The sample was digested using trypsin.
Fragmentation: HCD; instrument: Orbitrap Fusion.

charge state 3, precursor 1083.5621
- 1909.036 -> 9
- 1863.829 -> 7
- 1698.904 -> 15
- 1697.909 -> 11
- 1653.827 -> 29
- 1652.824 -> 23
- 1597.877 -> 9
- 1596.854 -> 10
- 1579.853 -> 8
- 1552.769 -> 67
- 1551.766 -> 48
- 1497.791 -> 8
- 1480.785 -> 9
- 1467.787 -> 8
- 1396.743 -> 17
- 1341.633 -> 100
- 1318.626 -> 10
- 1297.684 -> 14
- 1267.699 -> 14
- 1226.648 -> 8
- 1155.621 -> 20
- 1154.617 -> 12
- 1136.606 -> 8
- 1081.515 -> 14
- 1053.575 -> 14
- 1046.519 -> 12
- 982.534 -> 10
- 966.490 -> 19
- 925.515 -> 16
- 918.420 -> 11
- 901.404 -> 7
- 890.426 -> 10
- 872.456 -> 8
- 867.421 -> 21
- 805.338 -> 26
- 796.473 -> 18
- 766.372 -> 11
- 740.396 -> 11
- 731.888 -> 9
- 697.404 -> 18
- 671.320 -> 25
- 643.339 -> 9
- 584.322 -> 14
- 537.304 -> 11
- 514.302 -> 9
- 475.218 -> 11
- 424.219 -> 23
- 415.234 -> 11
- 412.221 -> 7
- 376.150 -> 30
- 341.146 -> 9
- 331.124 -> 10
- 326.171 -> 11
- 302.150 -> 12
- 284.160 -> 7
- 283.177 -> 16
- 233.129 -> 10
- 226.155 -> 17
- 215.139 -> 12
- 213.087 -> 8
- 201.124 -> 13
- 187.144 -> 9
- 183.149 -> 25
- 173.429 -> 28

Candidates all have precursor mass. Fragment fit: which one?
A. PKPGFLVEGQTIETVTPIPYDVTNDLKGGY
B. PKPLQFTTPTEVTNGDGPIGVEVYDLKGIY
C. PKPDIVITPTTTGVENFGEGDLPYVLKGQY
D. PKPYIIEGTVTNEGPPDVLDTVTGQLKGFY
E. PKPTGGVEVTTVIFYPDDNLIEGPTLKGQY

PKPGFLVEGQTIETVTPIPYDVTNDLKGGY, option A. For the b and y ions, the match counts are 19 for A, 1 for B, 1 for C, 3 for D and 1 for E.

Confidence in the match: very high
Peak annotations: 424.219: y4 | 537.304: y5 | 766.372: y7 | 867.421: y8 | 966.490: y9 | 1081.515: y10 | 1341.633: y12 | 671.320: y12(2+) | 1551.766: y14 | 1652.824: y15 | 226.155: b2 | 925.515: b9 | 1053.575: b10 | 1154.617: b11 | 1267.699: b12 | 1396.743: b13 | 1497.791: b14 | 1596.854: b15 | 1697.909: b16 | 1136.606: b11-18 | 740.396: b14-18(2+) | 187.144: int(TI-28) | 201.124: int(TV) | 215.139: int(TI) | 283.177: int(KPG) | 302.150: int(PGF) | 331.124: int(TND) | 376.150: int(PYD) | 415.234: int(PGFL) | 475.218: int(PYDV) | 514.302: int(PGFLV) | 1552.769: y14 13C | 1653.827: y15 13C | 1698.904: b16 13C